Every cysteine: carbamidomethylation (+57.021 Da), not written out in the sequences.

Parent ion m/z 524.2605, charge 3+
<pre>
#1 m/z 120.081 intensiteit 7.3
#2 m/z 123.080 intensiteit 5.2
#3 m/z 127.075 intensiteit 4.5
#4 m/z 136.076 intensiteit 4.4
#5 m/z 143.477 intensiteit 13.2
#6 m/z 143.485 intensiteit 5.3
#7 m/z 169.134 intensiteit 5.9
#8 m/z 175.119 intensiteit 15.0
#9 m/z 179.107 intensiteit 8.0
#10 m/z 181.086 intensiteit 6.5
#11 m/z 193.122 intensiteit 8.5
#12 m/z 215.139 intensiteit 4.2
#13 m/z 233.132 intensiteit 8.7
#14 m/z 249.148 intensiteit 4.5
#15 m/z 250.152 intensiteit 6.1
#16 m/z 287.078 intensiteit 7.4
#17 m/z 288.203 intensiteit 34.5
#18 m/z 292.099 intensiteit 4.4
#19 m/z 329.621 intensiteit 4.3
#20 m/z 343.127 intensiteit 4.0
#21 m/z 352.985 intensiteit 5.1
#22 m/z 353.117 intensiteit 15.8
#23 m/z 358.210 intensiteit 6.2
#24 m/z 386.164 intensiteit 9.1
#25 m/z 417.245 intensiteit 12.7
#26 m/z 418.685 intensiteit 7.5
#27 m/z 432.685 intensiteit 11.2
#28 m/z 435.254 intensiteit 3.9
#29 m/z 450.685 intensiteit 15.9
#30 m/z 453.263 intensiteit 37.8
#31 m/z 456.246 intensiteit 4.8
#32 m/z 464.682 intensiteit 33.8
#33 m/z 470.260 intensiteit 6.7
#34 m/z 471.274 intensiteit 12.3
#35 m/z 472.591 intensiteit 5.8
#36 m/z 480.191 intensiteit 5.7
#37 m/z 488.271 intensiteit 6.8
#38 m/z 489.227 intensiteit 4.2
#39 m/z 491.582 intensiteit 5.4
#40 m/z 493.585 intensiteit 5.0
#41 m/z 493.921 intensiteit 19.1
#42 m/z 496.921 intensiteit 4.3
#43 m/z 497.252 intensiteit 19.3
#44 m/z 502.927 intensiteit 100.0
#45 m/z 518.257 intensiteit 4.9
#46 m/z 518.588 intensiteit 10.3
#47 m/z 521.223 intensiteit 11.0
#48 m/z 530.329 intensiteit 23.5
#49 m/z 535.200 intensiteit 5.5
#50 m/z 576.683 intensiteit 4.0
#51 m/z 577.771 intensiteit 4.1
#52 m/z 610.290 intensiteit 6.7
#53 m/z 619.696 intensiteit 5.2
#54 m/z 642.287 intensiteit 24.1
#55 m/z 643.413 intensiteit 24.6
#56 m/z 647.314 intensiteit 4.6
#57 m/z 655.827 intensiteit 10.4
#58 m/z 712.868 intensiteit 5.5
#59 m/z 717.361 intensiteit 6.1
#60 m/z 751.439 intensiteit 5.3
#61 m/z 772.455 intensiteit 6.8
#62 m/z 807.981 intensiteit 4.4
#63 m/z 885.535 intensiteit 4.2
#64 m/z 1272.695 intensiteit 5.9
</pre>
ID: none found
Observed mass: 1569.760 Da

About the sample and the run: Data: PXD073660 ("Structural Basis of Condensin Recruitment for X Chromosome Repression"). The sample material stems from Caenorhabditis elegans. The sample: treatment: BS3 cross-linking; dose: 0.5 mM BS3; extract: in-gel trypsin digest of cross-linked bands. Enzyme: trypsin. The measurements were made on Orbitrap Ascend.